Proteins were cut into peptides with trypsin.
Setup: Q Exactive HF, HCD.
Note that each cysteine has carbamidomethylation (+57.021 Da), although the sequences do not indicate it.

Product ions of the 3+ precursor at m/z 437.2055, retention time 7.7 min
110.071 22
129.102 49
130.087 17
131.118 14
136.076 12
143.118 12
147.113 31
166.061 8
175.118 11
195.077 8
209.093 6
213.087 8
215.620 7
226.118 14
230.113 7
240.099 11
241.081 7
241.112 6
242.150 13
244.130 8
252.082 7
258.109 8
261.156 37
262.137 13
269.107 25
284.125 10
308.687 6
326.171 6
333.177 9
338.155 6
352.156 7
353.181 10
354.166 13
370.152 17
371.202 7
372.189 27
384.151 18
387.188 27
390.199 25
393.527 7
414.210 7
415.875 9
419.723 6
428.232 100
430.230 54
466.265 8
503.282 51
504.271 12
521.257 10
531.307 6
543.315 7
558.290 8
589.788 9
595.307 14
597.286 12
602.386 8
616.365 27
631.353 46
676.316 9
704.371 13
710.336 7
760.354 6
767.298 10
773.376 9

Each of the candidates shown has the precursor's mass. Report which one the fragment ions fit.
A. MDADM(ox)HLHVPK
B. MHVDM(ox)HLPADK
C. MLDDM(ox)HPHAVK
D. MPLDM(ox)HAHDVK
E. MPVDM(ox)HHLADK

B, that is, MHVDM(ox)HLPADK.

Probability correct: 0.99
Peak annotations: 430.230 (y4) | 129.102 (y1-H2O) | 147.113 (y1) | 269.107 (b2) | 110.071 (H immonium) | 384.151 (b6++) | 130.087 (y1-NH3) | 262.137 (y2) | 521.257 (y9++) | 284.125 (PAD internal) | 767.298 (b6) | 589.788 (y10++) | 415.875 (precursor-CH4SO+++) | 333.177 (y3) | 244.130 (y2-H2O) | 393.527 (y10+++) | 215.620 (y4++) | 543.315 (y5) | 414.210 (y7++) | 241.112 (a2)